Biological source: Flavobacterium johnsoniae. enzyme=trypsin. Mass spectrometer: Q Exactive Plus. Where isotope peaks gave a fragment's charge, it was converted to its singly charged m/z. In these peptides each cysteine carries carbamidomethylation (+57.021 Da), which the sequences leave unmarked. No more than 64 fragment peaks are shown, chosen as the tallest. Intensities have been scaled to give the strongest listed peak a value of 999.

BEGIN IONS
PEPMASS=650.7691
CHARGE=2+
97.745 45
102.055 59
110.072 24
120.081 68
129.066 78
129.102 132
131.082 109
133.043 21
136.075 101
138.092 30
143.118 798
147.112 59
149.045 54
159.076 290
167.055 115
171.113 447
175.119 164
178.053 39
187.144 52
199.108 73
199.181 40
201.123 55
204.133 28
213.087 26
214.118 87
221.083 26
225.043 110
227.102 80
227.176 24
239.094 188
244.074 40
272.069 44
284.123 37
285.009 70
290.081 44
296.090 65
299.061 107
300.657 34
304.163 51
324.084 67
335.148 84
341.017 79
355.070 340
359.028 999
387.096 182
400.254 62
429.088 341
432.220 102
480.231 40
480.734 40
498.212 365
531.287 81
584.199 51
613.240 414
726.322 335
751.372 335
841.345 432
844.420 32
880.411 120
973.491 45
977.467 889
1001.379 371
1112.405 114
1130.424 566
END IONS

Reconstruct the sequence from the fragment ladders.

The precursor at m/z 650.7691, charge 2+, has a neutral mass of 1299.524 Da.

The y series goes from the C-terminus, and its starting value is water plus a proton (19.018):
y1 175.119: +156.101 = R
y2 335.148: +160.029 = C(+57.02)
y3 498.212: +163.064 = Y
y4 613.240: +115.028 = D
y5 726.322: +113.082 = L/I
y6 841.345: +115.023 = D
y7 1001.379: +160.034 = C(+57.02)
y8 1130.424: +129.045 = E
From the last y ion to the intact peptide (MH+): 170.11 = a gap that could be A + V, or G + L/I

These steps get as far as {170.11}ECDLDYCR, leaving the gaps open. Each L may be isoleucine.

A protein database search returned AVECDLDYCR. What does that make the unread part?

170.11: AV, 170.106 by calculation
Total: 1299.522 Da calculated, 1299.524 Da from the precursor.

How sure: 99%
Peak annotations: y1 (175.119), y2 (335.148), y3 (498.212), y4 (613.240), y5 (726.322), y6 (841.345), y7 (1001.379), y8 (1130.424), b2 (171.113), y8-H2O (1112.405), a2 (143.118), EC-H2O internal (272.069), EC internal (290.081), immonium E (102.055), immonium C(cam) (133.043), immonium Y (136.075)